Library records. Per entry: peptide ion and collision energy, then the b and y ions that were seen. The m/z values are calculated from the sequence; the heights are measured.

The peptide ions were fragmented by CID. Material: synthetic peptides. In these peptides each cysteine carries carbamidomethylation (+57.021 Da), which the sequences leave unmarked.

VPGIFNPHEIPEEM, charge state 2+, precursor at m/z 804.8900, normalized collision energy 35
279.101 1 y(2)
367.234 1 b(4)
408.144 2 y(3)
442.695 2 y(7)++
496.253 3 b(9)++
505.196 46 y(4)
514.302 2 b(5)
552.795 2 b(10)++
601.322 3 b(11)++
618.280 8 y(5)
621.777 3 y(10)++
628.345 5 b(6)
665.843 13 b(12)++
706.829 7 y(12)++
725.398 4 b(7)
730.364 40 b(13)++
747.323 6 y(6)
755.356 25 y(13)++
862.457 4 b(8)
884.382 4 y(7)
981.435 8 y(8)
991.500 13 b(9)
1095.478 5 y(9)
1104.584 100 b(10)
1201.636 1 b(11)
1242.546 7 y(10)
1330.679 3 b(12)
1412.651 2 y(12)

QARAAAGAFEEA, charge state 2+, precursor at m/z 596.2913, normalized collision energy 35
200.103 1 b(2)
219.098 5 y(2)
285.161 2 b(6)++
313.672 2 b(7)++
348.140 5 y(3)
349.191 2 b(8)++
356.204 3 b(3)
422.725 7 b(9)++
427.241 2 b(4)
487.246 28 b(10)++
495.209 17 y(4)
496.743 4 y(10)++
498.278 10 b(5)
532.262 4 y(11)++
551.767 100 b(11)++
566.246 6 y(5)
569.315 14 b(6)
623.267 4 y(6)
626.337 4 b(7)
694.304 8 y(7)
697.374 27 b(8)
765.341 2 y(8)
836.378 2 y(9)
844.442 21 b(9)
973.485 24 b(10)
992.480 1 y(10)

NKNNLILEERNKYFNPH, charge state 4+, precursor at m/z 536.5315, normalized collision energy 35
156.077 1 y(1)
243.145 2 b(2)
253.130 5 y(2)
292.661 5 b(5)++
339.156 5 y(5)++
349.203 2 b(6)++
359.186 5 y(8)+++
367.172 1 y(3)
402.200 5 y(9)+++
403.203 1 y(6)++
405.745 2 b(7)++
445.214 2 y(10)+++
446.909 1 b(11)+++
470.267 3 b(8)++
471.231 11 b(4)
482.909 17 y(11)+++
489.607 4 b(12)+++
514.241 7 y(4)
520.604 13 y(12)+++
558.298 2 y(13)+++
584.315 17 b(5)
592.985 1 b(14)+++
596.313 4 y(14)+++
602.797 10 y(9)++
612.838 2 b(10)++
630.999 5 b(15)+++
634.327 9 y(15)+++
663.350 7 b(16)+++
667.318 21 y(10)++
669.860 6 b(11)++
677.304 10 y(5)
697.399 9 b(6)
723.860 100 y(11)++
733.907 8 b(12)++
780.402 24 y(12)++
810.483 2 b(7)
836.944 1 y(13)++

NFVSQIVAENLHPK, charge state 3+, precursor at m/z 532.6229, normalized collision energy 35
262.119 8 b(2)
361.187 5 b(3)
454.253 2 y(8)++
510.795 2 y(9)++
574.825 2 y(10)++
618.341 19 y(11)++
667.875 100 y(12)++
676.852 1 b(12)++
741.409 5 y(13)++

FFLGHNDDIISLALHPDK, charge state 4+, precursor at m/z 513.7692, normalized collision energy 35
295.144 7 b(2)
331.862 1 y(9)+++
359.193 3 y(3)
397.232 1 y(7)++
440.748 5 y(8)++
473.706 2 b(8)++
496.251 6 y(4)
497.290 9 y(9)++
530.248 5 b(9)++
548.950 13 y(15)+++
553.832 1 y(10)++
586.790 100 b(10)++
609.336 2 y(5)
611.346 2 y(11)++
630.306 1 b(11)++
635.988 12 b(17)+++
680.373 3 y(6)
725.880 2 y(13)++
880.489 2 y(8)
946.405 1 b(8)
1059.489 1 b(9)

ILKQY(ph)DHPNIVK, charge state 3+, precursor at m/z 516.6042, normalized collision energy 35
147.113 2 y(1)
227.175 12 b(2)
242.168 2 b(4)++
246.181 5 y(2)
285.684 8 y(5)++
354.214 23 y(6)++
355.270 2 b(3)
359.265 2 y(3)
411.727 1 y(7)++
421.196 3 b(6)++
473.308 17 y(4)
483.329 5 b(4)
489.726 36 b(7)++
533.242 6 y(8)++
538.252 4 b(8)++
570.361 47 y(5)
595.274 19 b(9)++
597.271 16 y(9)++
651.816 69 b(10)++
661.319 100 y(10)++
701.350 35 b(11)++
707.420 11 y(6)
717.861 20 y(11)++
726.359 1 b(5)
841.386 9 b(6)
978.444 7 b(7)
1193.535 1 y(9)

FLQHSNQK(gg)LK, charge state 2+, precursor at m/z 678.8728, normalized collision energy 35
260.197 8 y(2)
261.160 14 b(2)
372.722 3 y(5)++
389.218 13 b(3)
484.767 45 y(7)++
502.335 18 y(3)
526.277 22 b(4)
549.278 31 b(8)++
605.820 47 b(9)++
613.309 35 b(5)
630.393 11 y(4)
727.352 10 b(6)
744.436 34 y(5)
831.468 87 y(6)
855.411 16 b(7)
968.527 100 y(7)
1096.586 15 y(8)
1097.549 18 b(8)
1209.670 3 y(9)
1210.633 25 b(9)